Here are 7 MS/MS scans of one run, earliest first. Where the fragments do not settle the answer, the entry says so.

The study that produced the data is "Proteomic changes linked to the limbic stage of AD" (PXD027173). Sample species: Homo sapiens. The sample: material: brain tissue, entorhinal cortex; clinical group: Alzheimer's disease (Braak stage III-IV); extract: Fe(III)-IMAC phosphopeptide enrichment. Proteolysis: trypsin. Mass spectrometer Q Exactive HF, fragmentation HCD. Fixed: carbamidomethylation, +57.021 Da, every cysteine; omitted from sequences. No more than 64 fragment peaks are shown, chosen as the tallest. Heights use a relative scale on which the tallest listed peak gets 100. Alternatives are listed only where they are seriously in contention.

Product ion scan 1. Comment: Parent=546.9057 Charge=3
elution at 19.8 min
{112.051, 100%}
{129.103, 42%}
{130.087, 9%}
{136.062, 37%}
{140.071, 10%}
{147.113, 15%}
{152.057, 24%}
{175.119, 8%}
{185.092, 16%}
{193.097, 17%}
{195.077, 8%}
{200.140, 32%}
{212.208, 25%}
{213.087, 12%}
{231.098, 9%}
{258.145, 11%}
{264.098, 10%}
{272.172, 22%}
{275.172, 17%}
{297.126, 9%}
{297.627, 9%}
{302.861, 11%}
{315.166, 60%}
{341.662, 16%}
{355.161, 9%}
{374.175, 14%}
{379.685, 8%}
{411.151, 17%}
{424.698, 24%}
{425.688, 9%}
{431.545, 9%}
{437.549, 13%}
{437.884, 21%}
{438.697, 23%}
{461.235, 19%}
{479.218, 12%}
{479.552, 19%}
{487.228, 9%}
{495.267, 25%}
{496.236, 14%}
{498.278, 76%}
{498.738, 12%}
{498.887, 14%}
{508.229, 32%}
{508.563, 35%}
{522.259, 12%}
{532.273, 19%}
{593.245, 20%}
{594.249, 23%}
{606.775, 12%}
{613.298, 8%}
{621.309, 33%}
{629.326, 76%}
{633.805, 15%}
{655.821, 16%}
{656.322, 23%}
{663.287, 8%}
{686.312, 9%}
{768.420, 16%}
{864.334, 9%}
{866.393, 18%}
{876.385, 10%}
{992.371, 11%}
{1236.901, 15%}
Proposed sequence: ETS[+79.9663]PTREEPAGEQK
Assignment confidence: confident, 99%
Close rivals: none close
Molecular formula: C63H104N19O30P
Precursor mass error: +1.1 ppm
Intensity explained: 32%
Termini: one end was not made by the enzyme
Residues the ladder does not order: E1-T2, P4-T5, R6-E7, G11-E12
Peak identities: y1 147.113; y2 275.172; y4 461.235; y5 532.273; y6 629.326; y6^2+ 315.166; y7^2+ 379.685; y9^2+ 522.259; y11^2+ 621.309; b2 231.098; y1-H2O 129.103; y1-NH3 130.087; y2-NH3 258.145; y12-H3PO4^2+ 655.821; b2-H2O 213.087; b8-H2O 992.371; EPAG internal 355.161; PTREE internal 613.298; y12-H3PO4^2+ isotope 656.322

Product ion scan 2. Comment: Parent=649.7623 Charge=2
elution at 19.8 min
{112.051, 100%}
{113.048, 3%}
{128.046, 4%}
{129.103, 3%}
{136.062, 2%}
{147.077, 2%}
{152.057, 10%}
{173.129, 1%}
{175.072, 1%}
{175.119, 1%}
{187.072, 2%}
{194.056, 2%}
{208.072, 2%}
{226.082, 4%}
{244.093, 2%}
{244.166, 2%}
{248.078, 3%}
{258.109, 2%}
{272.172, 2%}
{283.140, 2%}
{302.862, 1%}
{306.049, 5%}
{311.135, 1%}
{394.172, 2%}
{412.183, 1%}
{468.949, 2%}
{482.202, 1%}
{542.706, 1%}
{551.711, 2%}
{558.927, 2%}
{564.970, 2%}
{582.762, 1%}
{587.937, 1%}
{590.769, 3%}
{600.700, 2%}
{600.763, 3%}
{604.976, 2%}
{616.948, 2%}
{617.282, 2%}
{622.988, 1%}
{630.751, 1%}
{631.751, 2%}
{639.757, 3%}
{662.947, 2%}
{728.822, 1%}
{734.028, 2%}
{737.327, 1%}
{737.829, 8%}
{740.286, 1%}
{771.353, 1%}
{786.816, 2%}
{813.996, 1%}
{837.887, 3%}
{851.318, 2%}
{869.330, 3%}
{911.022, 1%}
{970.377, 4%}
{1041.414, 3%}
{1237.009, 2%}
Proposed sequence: EGAATEEEGT[+79.9663]PK
Assignment confidence: probable, 90%
Close rivals: none close
Molecular formula: C49H80N13O26P
Precursor mass error: +2.0 ppm
Intensity explained: 11%
Termini: one end was not made by the enzyme
Residues the ladder does not order: E1-G2, G9-T10, P11-K12
Peak identities: y2 244.166; y4 482.202; y6 740.286; y7 869.330; y8 970.377; y9 1041.414; b2 187.072; b3 258.109; y1-H2O 129.103; y7-H3PO4 771.353; y7-H2O 851.318; b4-H2O 311.135; b5-H2O 412.183

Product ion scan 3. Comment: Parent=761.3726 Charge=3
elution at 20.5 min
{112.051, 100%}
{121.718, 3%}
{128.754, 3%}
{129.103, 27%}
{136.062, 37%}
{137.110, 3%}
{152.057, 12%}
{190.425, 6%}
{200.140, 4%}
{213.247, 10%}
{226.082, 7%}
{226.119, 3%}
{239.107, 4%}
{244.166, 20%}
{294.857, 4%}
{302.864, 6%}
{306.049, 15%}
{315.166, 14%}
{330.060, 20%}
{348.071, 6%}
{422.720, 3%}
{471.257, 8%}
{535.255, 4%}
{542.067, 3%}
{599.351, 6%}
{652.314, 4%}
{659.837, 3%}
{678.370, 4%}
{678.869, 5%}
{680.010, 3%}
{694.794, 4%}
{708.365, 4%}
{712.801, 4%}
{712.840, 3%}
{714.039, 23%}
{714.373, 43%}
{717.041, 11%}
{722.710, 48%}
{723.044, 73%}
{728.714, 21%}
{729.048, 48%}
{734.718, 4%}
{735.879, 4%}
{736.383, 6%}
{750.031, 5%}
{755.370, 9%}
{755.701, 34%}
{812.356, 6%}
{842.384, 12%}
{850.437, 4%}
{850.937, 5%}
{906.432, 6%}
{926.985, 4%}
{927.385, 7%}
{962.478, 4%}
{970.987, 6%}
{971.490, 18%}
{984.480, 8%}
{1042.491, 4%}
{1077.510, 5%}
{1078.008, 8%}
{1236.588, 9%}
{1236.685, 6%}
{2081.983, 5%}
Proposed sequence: KADGVKPQTNSTKN[+0.9840]S[+79.9663]AAATSPK
Assignment confidence: likely, 70%
Close rivals: none close
Peak identities: y2 244.166; y8 812.356; y9 927.385; y16^2+ 842.384; y17^2+ 906.432; y19^2+ 984.480; y21^2+ 1077.510; b2 200.140; b3 315.166; b5 471.257; b6 599.351; b13^2+ 678.370; b14^2+ 735.879; y1-H2O 129.103; y8-H3PO4 714.373; b20-H3PO4^2+ 970.987; prec-H3PO4^3+ 728.714; prec-H2O^3+ 755.370; prec-NH3^3+ 755.701; b13^2+ isotope 678.869; prec-H3PO4^3+ isotope 729.048; b14^2+ isotope 736.383; y21^2+ isotope 1078.008

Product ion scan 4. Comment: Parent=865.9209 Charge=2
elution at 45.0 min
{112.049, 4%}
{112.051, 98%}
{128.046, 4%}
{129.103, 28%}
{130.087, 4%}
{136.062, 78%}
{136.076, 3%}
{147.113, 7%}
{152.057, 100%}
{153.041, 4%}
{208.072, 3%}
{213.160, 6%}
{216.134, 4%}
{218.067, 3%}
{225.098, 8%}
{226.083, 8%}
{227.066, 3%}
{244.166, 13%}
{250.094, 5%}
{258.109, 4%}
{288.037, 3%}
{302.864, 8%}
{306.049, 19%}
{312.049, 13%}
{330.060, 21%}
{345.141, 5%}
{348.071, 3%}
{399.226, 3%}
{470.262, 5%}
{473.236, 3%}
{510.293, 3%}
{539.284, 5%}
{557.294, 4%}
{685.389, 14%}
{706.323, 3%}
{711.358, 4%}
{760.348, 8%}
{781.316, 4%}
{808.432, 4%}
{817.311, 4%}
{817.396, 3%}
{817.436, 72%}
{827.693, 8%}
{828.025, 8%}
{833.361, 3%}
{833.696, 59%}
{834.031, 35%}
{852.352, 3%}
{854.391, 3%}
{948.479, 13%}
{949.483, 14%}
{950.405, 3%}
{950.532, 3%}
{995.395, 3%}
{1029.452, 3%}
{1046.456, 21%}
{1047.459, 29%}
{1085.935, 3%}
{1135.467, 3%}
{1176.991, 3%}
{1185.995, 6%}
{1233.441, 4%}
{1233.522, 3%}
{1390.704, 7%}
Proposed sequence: LVGEASKPPAPSEGS[+79.9663]PK
Assignment confidence: possible, 45%
Close rivals: LVGEASKPPAPS[+79.9663]EGSPK (possible, 45%)
Peak identities (best match): y1 147.113; y2 244.166; y7 781.316; y8 852.352; y10 1046.456; b2 213.160; b4 399.226; b5 470.262; b6 557.294; b7 685.389; b10 950.532; y1-H2O 129.103; y1-NH3 130.087; y10-H3PO4 948.479; b6-H2O 539.284; y10-H3PO4 isotope 949.483

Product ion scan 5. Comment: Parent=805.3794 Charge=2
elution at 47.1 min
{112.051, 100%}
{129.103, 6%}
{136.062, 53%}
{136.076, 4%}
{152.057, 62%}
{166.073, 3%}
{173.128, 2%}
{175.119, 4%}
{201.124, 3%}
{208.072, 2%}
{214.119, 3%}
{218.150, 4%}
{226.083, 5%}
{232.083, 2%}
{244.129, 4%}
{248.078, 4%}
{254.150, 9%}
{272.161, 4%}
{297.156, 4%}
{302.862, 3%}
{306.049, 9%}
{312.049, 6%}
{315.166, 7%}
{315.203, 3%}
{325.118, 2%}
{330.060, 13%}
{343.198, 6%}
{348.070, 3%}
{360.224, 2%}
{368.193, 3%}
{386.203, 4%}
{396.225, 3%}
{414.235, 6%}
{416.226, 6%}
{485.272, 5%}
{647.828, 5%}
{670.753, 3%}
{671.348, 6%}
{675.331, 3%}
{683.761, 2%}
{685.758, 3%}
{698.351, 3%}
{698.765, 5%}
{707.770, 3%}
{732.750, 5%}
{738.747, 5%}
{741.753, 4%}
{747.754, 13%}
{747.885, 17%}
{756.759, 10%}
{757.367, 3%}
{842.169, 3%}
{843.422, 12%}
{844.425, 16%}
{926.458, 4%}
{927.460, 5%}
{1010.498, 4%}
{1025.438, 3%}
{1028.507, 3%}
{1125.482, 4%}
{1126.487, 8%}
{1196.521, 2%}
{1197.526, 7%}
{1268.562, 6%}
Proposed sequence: VTAAAATT[+79.9663]PAAEDAAAK
Assignment confidence: likely, 75%
Close rivals: VTAAAAT[+79.9663]TPAAEDAAAK (unlikely, 15%)
Peak identities (best match): y2 218.150; y4 360.224; y7 675.331; y9 843.422; y11 1125.482; y12 1196.521; b2 201.124; b3 272.161; b4 343.198; b5 414.235; b6 485.272; y1-H2O 129.103; y10-H3PO4 926.458; b3-H2O 254.150; b5-H2O 396.225; a2 173.128; a4 315.203; y10-H3PO4 isotope 927.460

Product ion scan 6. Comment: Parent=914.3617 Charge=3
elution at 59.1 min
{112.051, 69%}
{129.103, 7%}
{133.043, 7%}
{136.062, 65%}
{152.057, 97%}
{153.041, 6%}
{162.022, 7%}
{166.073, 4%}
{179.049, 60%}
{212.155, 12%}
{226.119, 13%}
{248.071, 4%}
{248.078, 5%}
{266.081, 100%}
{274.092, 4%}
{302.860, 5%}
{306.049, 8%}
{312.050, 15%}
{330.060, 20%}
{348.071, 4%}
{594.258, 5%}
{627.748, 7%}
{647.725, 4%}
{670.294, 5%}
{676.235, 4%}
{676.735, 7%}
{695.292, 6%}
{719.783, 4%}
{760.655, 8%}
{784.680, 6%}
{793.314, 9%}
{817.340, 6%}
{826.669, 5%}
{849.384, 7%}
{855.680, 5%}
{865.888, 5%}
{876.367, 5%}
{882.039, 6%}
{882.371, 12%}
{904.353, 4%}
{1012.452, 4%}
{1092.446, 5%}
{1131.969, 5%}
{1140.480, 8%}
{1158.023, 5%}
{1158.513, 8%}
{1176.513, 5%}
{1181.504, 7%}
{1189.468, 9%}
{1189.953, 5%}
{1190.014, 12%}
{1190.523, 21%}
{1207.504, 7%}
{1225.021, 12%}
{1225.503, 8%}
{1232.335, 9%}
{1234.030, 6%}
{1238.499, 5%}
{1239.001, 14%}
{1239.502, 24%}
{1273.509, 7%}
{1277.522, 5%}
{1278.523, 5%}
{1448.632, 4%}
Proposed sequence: PQACTHS[+79.9663]ESSEGLGQVNHTM[+15.9949]EVSC
Assignment confidence: possible, 50%
Close rivals: PQACTHSES[+79.9663]SEGLGQVNHTM[+15.9949]EVSC (unlikely, 20%); PQACTHSESS[+79.9663]EGLGQVNHTM[+15.9949]EVSC (unlikely, 15%)
Peak identities (best match): y1 179.049; y2 266.081; y9 1092.446; y11 1277.522; b2 226.119; b6 695.292; b11^2+ 647.725; b12^2+ 676.235; b22^2+ 1238.499; y2-H2O 248.071; b23-NH3^2+ 1273.509; immonium C(cam) 133.043; y11 isotope 1278.523

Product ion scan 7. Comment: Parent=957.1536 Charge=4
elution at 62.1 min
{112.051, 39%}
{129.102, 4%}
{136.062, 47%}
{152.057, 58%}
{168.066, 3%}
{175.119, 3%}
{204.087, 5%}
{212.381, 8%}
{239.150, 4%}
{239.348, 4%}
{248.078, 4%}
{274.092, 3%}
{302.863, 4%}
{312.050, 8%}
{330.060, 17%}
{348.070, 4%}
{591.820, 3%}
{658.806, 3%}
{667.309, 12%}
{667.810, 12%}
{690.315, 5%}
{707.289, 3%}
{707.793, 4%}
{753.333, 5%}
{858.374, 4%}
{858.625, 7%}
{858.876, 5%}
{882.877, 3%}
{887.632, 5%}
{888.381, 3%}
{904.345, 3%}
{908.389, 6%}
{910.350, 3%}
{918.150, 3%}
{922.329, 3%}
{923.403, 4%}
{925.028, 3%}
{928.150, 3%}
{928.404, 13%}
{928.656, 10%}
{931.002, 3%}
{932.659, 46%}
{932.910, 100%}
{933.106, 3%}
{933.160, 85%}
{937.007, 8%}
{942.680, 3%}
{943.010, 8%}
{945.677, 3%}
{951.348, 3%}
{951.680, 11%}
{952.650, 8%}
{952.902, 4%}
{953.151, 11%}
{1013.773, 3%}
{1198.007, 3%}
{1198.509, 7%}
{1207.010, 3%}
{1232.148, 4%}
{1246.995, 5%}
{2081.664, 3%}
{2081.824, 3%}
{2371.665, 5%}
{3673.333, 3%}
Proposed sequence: S[+79.9663]LDGAEFSRPASVSEN[+0.9840]HDAGPDGDKRDEDGESGGQR
Assignment confidence: possible, 55%
Close rivals: none close
Peak identities: y1 175.119; y7 690.315; y12^2+ 667.309; y14^2+ 753.333; y18^2+ 923.403; y27^3+ 928.404; y33^4+ 858.374; b24^2+ 1246.995; b24-H3PO4^2+ 1198.007; prec-H3PO4^4+ 932.659; prec-H2O^4+ 952.650; prec-NH3^4+ 952.902; y12^2+ isotope 667.810; y33^4+ isotope 858.625; y33^4+ 2nd isotope 858.876; prec-H3PO4^4+ isotope 932.910; prec-H3PO4^4+ 2nd isotope 933.160; prec-NH3^4+ isotope 953.151; b24-H3PO4^2+ isotope 1198.509